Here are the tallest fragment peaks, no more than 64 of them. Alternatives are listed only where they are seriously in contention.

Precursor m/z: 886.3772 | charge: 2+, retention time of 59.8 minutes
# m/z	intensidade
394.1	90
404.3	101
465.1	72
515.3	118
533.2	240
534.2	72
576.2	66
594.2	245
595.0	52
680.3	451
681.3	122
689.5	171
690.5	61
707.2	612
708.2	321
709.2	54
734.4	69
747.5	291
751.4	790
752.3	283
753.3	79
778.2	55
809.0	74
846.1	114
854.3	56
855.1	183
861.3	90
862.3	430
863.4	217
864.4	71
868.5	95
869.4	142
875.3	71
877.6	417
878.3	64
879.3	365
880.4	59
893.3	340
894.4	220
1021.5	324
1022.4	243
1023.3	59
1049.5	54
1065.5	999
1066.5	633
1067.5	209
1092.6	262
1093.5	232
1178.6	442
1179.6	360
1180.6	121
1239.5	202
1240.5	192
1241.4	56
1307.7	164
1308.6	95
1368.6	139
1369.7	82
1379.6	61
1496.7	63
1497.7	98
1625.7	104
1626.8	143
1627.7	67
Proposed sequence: DYDAELWQAM(ox)EQEK (near certain)
Modified residues: oxidation on M10; Elemental formula: C76H110N18O29S; Calculated monoisotopic mass: 1770.7407 Da; Error: -0.5 ppm; Intensity explained: 82%; Cleavages seen: 12 of 13; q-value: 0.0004; Protein: Serine hydroxymethyltransferase (glyA, Q8XA55); Position in protein: 10-23; Species: Escherichia coli; Termini: one end was not made by the enzyme
Annotated peaks: 404.3 = y3+ | 533.2 = y4+ | 680.3 = y5+ | 751.4 = y6+ | 879.3 = y7+ | 1065.5 = y8+ | 1178.6 = y9+ | 1307.7 = y10+ | 747.5 = y12++ | 394.1 = b3+ | 465.1 = b4+ | 594.2 = b5+ | 707.2 = b6+ | 893.3 = b7+ | 1021.5 = b8+ | 1092.6 = b9+ | 1239.5 = b10+ | 1368.6 = b11+ | 1496.7 = b12+ | 1625.7 = b13+ | 515.3 = y4-H2O+ | 734.4 = y6-NH3+ | 861.3 = y7-H2O+ | 862.3 = y7-NH3+ | 576.2 = b5-H2O+ | 875.3 = b7-H2O+ | 877.6 = prec-H2O++ | 534.2 = y4+ isotope | 595.0 = b5+ isotope | 681.3 = y5+ isotope | 708.2 = b6+ isotope | 752.3 = y6+ isotope | 863.4 = y7-NH3+ isotope | 880.4 = y7+ isotope | 894.4 = b7+ isotope | 1022.4 = b8+ isotope | 1066.5 = y8+ isotope | 1179.6 = y9+ isotope | 1240.5 = b10+ isotope | 1308.6 = y10+ isotope | 1369.7 = b11+ isotope

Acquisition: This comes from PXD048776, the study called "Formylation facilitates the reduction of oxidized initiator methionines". organism=Escherichia coli. The sample: method: C18 nanoLC, Orbitrap Fusion Lumos, positive mode, DDA CID. Peptides were produced with trypsin as the protease. Fragmentation used: CID. The fragment scans are low resolution (about ±0.5 m/z).